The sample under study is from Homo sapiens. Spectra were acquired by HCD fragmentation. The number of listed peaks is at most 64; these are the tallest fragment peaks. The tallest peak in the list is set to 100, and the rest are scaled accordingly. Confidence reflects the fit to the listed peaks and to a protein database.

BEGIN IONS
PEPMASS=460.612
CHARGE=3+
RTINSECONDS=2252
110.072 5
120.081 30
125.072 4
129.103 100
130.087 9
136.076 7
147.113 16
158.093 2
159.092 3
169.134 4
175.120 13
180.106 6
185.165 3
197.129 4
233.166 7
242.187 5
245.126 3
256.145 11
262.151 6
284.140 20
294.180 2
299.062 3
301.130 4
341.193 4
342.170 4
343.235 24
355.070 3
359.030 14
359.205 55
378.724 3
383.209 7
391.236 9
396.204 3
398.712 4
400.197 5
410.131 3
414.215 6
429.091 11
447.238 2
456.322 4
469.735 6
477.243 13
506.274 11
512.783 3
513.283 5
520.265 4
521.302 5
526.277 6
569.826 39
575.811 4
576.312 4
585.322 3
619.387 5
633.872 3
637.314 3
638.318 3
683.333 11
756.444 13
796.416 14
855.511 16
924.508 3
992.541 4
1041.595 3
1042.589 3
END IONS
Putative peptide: LKPWVHYIPVK
Est. probability: 0.99
PTMs: none
Calculated monoisotopic mass: 1378.8125 Da
Share of listed intensity explained: 52%
Bonds covered: 9 of 10
Source protein: Protein O-glucosyltransferase 1 (POGLUT1, Q8NBL1)
Location: 305-315
Species: Homo sapiens
Measured neutral mass: 1378.814 Da
Order not shown by the fragments: P9-V10
Peak labels:
147.11	y1
343.24	y3
456.32	y4
619.39	y5
756.44	y6
378.72	y6^2
855.51	y7
1041.60	y8
521.30	y8^2
569.83	y9^2
633.87	y10^2
242.19	b2
924.51	b7
129.10	y1-H2O
130.09	y1-NH3
512.78	y8-NH3^2
383.21	int PWV
400.20	int VHY
414.22	int HYI
513.28	int VHYI
520.27	int PWVH
683.33	int PWVHY
796.42	int PWVHYI
110.07	immonium H
136.08	immonium Y
159.09	immonium W
1042.59	y8 iso1